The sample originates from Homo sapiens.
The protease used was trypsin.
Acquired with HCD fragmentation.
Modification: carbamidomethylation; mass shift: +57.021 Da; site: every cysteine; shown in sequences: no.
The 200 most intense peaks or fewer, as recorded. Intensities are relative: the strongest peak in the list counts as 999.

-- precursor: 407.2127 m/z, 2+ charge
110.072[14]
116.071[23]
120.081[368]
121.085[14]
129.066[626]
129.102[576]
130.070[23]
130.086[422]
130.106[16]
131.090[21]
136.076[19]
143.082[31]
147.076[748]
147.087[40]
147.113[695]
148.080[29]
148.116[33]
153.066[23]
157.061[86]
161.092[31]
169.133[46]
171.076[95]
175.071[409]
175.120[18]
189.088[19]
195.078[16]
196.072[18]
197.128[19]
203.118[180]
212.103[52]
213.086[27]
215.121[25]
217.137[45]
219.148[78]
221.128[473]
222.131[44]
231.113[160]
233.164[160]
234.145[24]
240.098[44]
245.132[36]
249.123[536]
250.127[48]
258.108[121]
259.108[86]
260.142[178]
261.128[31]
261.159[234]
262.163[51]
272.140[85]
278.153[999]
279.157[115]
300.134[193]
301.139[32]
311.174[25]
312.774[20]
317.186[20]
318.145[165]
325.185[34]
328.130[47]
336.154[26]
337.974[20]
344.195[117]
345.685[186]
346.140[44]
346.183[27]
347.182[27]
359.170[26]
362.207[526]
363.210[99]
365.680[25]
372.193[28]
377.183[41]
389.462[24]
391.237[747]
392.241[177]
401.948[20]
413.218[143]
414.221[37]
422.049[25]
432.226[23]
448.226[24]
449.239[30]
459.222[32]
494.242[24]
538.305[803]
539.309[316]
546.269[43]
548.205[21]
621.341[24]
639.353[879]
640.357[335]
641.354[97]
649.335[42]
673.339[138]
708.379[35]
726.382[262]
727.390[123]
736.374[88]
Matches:
- SSTFLMK: confident, 99%
Mods: none | Elemental formula: C36H60N8O11S | Monoisotopic mass: 812.4102 Da | Matched intensity: 80% | Source protein: Telomeric repeat-binding factor 1 (TERF1, P54274) | Residues: 252-258 | Neutral mass: 812.411 Da | Order taken from the database: none
Marked peaks: immonium F (120.08); immonium F+i (121.09); y1-H2O (129.10); y1-NH3 (130.09); y1-H2O+i (130.11); y1-NH3+i (131.09); a2 (147.08); y1 (147.11); a2+i (148.08); y1+i (148.12); b2-H2O (157.06); int. ST-CO (161.09); int. ST-H2O (171.08); b2 (175.07); int. ST (189.09); int. LM-CO (217.14); int. TF-CO (221.13); int. TF-CO+i (222.13); int. TF-H2O (231.11); int. FL-CO (233.16); int. LM (245.13); int. TF (249.12); int. TF+i (250.13); b3-H2O (258.11); y2-H2O (260.14); y2-NH3 (261.13); int. FL (261.16); int. FL+i (262.16); y2 (278.15); y2+i (279.16); y5-H2O^2 (311.17); int. STF-H2O (318.15); int. STF (336.15); int. TFL-H2O (344.20); int. TFL (362.21); int. TFL+i (363.21); y3 (391.24); y3+i (392.24); int. STFL (449.24); y4 (538.31); y4+i (539.31); y5-H2O (621.34); y5 (639.35); y5+i (640.36); y5+2i (641.35); y6-H2O (708.38); y6 (726.38); y6+i (727.39)